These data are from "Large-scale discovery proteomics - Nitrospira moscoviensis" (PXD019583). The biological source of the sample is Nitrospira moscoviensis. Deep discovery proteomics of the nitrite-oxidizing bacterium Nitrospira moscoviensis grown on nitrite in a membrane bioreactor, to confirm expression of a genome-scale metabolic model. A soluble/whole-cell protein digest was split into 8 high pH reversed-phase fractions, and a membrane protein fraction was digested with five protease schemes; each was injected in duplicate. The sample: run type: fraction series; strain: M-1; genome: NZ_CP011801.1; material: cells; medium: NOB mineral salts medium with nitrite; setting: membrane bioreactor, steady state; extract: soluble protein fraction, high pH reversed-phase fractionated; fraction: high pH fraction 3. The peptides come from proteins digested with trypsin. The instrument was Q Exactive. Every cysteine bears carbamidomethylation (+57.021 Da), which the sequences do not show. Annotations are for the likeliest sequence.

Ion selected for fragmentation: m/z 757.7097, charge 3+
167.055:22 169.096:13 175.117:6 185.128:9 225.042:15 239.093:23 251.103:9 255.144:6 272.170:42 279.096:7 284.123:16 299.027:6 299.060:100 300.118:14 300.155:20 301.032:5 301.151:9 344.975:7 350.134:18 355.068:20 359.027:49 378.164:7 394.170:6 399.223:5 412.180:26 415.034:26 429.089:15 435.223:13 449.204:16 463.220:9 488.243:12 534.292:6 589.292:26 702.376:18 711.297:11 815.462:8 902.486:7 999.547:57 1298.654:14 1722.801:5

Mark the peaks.
y1 +R at 175.117 | y2 +P at 272.170 | y4 +SE at 488.243 | y5 +T at 589.292 | y6 +L at 702.376 | y7 +L at 815.462 | y8 +S at 902.486 | y9 +P at 999.547 | y12 +PSD at 1298.654 | b2 +IA at 185.128 | b3 +D at 300.155 | b4 +Y at 463.220 | y2-NH3 at 255.144 | y7-H2O²⁺ at 399.223 | a4 at 435.223 | internal-PAD at 284.123 | internal-PSD at 300.118 | internal-ADY at 350.134 | internal-DYV at 378.164 | internal-PADQ at 412.180 | internal-ADYV at 449.204

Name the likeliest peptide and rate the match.
IADYVPADQPSDPSLLTSEPR, probability 99%